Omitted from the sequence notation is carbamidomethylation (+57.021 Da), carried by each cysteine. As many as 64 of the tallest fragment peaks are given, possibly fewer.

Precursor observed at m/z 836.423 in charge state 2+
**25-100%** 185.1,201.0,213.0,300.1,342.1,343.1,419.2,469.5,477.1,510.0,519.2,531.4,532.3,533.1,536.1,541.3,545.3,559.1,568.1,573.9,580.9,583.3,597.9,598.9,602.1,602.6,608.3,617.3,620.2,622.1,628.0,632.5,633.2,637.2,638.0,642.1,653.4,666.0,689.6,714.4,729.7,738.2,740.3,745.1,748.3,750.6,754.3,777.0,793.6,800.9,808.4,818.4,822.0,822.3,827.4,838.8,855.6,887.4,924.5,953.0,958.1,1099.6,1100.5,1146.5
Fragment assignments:
| m/z | ion |
|---|---|
| 419.2 | y4 |
| 532.3 | y5 |
| 1099.6 | y10 |
| 666.0 | y12^2 |
| 213.0 | b2 |
| 342.1 | b3 |
| 541.3 | y10-18^2 |
| 185.1 | a2 |
| 827.4 | prec-18^2 |
Candidate sequences:
#1 LVEACPENQVLNASK, probable
Elemental formula: C70H118N20O25S
Share of listed intensity explained: 16%
Bonds covered: 5 of 14
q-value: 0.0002
Species: Trichodesmium erythraeum
Neutral mass: 1670.831 Da

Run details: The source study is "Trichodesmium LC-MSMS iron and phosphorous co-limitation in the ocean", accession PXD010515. Source species: Trichodesmium erythraeum IMS101. Experimental condition: strain: IMS101. The digestion used trypsin. Instrument of acquisition: Orbitrap Fusion. Fragment m/z values are accurate only to about 0.5.